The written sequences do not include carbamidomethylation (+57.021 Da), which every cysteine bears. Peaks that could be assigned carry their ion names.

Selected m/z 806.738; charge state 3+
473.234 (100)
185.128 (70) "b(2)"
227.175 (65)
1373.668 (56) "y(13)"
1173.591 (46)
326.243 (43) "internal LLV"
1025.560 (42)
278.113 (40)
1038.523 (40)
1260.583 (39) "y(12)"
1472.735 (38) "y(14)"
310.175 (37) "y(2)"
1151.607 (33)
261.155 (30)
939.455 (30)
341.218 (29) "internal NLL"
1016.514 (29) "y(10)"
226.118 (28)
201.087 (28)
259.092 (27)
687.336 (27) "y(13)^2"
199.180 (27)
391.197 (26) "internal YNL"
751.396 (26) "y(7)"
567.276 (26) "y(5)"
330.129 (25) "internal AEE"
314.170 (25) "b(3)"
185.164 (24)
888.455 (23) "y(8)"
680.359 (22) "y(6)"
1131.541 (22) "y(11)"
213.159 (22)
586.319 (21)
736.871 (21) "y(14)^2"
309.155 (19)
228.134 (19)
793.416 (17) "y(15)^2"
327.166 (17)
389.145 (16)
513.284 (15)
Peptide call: IAEEYNLLVIEDGAHALGAEYK
Confidence: probable, 90%
Modifications: none
Share of listed intensity explained: 47%
Bond coverage: 13 of 21
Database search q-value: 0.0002
Protein: UDP-4-keto-6-deoxy-N-acetylglucosamine 4-aminotransferase (Cthe_2221, A3DHJ4)
Residues whose order the peaks leave open: I1-A2, E4-L7, G13-A14, G18-E20, Y21-K22

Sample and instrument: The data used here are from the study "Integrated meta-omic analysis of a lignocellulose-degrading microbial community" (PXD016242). Sample conditions: organism: SEM1b microbial consortium (Ruminiclostridium thermocellum, Coprothermobacter proteolyticus, Methanothermobacter thermautotrophicus and others); material: cells from culture; medium: spruce cellulose medium; time: 18 h. Digested with trypsin. Acquired on Q Exactive with HCD.